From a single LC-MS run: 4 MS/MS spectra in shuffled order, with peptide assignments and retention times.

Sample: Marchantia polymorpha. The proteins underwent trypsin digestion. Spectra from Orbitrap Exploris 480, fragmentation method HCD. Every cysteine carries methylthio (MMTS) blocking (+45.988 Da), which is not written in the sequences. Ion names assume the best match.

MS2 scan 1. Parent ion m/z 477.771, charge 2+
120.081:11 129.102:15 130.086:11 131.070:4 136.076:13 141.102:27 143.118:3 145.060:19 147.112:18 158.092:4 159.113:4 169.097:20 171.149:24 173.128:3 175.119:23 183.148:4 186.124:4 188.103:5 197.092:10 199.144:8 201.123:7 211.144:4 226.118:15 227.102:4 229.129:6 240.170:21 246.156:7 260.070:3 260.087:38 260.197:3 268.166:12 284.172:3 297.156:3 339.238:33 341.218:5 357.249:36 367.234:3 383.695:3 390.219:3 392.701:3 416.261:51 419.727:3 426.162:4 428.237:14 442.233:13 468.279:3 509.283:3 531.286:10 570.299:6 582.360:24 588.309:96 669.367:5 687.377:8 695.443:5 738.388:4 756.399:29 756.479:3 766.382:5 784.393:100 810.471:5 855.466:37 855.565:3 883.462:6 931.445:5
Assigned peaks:
- 588.309: y6
- 416.261: y4
- 855.466: y9
- 339.238: a4
- 756.399: y8
- 141.102: int. VS[Dehydrated]-28
- 171.149: a2
- 175.119: y1
- 240.170: a3
- 169.097: int. VS[Dehydrated]
- 226.118: int. S[Dehydrated]VG
- 428.237: y9(2+)
- 268.166: b3
- 531.286: y5
- 199.144: b2
- 687.377: y7
- 246.156: y2
- 570.299: y6-18
- 229.129: y2-17
- 669.367: y7-18
- 738.388: y8-18
- 158.092: y1-17
- 419.727: y9-17(2+)
- 367.234: b4
Interpretation: VVS[Dehydrated]VGDGIAR
ID confidence: good
Competing matches: none close
RT: 46.8 min

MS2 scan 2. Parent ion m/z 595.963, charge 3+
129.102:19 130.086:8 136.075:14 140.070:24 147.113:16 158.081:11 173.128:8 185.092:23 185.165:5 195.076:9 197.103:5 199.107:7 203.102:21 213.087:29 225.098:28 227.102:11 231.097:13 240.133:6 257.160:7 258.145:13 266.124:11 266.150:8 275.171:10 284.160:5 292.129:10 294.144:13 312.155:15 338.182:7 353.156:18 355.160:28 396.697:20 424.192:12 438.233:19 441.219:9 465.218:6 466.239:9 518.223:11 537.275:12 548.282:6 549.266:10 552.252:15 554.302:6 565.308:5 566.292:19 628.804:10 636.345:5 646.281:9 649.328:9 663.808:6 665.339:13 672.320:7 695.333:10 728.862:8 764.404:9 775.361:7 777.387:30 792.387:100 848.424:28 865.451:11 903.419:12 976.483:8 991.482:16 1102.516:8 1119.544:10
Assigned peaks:
- 792.387: y6
- 777.387: b7-18
- 213.087: b2-18
- 225.098: int. SH
- 355.160: int. QPE
- 848.424: b8-18
- 203.102: a2
- 396.697: y6(2+)
- 129.102: y1-18
- 566.292: y4
- 438.233: y3
- 353.156: int. SHQ
- 991.482: y8
- 147.113: y1
- 312.155: b3-18
- 136.075: immonium Y
- 258.145: y2-17
- 231.097: b2
- 903.419: y7-17
- 537.275: b10-18(2+)
- 424.192: int. SHQA
- 518.223: int. PEQY
- 266.124: int. HQ
- 227.102: int. PE
- 695.333: y5
- 628.804: y10(2+)
- 1119.544: y9
- 549.266: y4-17
- 275.171: y2
- 292.129: int. QY
- 646.281: int. PEQYQ
- 466.239: int. LSHQ
- 649.328: b6-18
- 130.086: y1-17
- 976.483: b9-18
- 1102.516: y9-17
- 728.862: y12(2+)
- 775.361: y6-17
- 338.182: int. LSH
- 257.160: y2-18
- 199.107: int. PE-28
- 672.320: y11(2+)
- 663.808: y11-17(2+)
- 465.218: int. HQAQ
- 548.282: y4-18
- 197.103: int. SH-28
Interpretation: ETVLSHQAQPEQYQK
ID confidence: firm
Competing matches: none close
RT: 38.0 min

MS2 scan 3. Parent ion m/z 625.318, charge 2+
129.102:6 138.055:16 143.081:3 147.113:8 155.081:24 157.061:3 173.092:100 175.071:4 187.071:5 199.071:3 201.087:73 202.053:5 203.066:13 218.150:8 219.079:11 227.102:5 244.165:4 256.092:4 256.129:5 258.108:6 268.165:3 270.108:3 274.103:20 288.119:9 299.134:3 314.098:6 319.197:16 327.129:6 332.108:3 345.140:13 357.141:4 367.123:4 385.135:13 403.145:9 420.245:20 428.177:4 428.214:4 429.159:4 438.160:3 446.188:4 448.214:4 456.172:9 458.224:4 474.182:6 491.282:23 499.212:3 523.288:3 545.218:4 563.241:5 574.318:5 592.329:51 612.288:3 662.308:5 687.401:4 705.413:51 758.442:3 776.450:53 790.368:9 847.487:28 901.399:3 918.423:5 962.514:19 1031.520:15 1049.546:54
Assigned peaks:
- 173.092: a2
- 201.087: b2
- 1049.546: y11
- 776.450: y8
- 592.329: y6
- 705.413: y7
- 847.487: y9
- 491.282: y5
- 420.245: y4
- 274.103: int. SDA
- 962.514: y10
- 319.197: y3
- 385.135: b4-18
- 203.066: int. SD
- 345.140: int. SDAA
- 288.119: b3
- 456.172: b5-18
- 403.145: b4
- 147.113: y1
- 218.150: y2
- 258.108: int. DAA
- 474.182: b5
- 314.098: int. ESD-18
- 129.102: y1-18
- 574.318: y6-18
- 187.071: int. DA
- 446.188: a5
- 175.071: int. SD-28
- 256.092: int. SDA-18
- 687.401: y7-18
- 545.218: b6
- 758.442: y8-18
- 332.108: int. ESD
- 270.108: b3-18
- 143.081: int. AA
Interpretation: AESDAALTATTAK
ID confidence: firm
Competing matches: none close
RT: 37.4 min

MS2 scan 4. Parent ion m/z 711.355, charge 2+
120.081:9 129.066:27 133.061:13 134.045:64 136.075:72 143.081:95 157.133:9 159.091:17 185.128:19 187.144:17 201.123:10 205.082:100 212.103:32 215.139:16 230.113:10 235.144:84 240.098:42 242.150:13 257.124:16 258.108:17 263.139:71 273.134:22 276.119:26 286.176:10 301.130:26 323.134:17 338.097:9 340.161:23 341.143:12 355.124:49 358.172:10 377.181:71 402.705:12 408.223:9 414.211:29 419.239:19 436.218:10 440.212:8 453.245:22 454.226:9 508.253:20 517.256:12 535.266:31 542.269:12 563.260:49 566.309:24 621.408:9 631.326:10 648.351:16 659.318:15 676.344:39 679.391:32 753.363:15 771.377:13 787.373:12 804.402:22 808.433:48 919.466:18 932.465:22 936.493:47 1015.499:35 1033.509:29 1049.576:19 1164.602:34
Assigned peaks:
- 263.139: y2
- 355.124: b3-18
- 808.433: y6
- 936.493: y7
- 240.098: b2-18
- 1164.602: y9
- 679.391: y5
- 566.309: y4
- 1049.576: y8
- 419.239: y3
- 919.466: y7-17
- 258.108: b2
- 230.113: a2
- 120.081: immonium F
Interpretation: EQDLQELFRPF
ID confidence: firm
Competing matches: none close
RT: 116.1 min